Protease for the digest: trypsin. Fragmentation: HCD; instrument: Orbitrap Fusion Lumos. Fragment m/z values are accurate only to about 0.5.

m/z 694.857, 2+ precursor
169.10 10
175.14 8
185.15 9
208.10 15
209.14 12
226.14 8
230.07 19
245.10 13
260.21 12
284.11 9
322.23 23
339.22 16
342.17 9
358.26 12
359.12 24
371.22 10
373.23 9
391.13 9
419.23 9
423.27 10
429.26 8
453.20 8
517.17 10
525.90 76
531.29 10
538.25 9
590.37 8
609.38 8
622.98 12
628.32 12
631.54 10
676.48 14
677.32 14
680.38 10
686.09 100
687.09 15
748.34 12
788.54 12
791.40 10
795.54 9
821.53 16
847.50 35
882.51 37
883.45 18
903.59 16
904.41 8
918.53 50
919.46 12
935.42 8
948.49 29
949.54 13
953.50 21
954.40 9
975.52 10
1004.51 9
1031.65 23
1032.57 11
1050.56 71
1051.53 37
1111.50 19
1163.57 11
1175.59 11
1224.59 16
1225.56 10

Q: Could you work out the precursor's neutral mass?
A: It is 1387.699 Da, since (m/z − 1.00728) × 2 gives that value.

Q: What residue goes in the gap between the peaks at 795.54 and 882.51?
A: With a residue mass of 87.03, serine (S) matches the gap of 86.97.

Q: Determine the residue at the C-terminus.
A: K = lysine.

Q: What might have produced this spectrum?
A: QPIPASDAADYLK (confidence 0.99)

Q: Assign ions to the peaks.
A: b2-H2O at 208.10 | b2 at 226.14 | y2 at 260.21 | b3-NH3 at 322.23 | b3 at 339.22 | b4-NH3 at 419.23 | y3 at 423.27 | y10(2+) at 525.90 | y4 at 538.25 | y5 at 609.38 | y6 at 680.38 | p-H2O(2+) at 686.09 | y7 at 795.54 | y8 at 882.51 | y8+i at 883.45 | b10-H2O at 948.49 | b10-H2O+i at 949.54 | y9 at 953.50 | y9+i at 954.40 | y10 at 1050.56 | y10+i at 1051.53 | b11-H2O at 1111.50 | y11 at 1163.57 | b12-H2O at 1224.59

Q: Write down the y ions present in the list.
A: y2, y3, y4, y5, y6, y7, y8, y9, y10 and y11.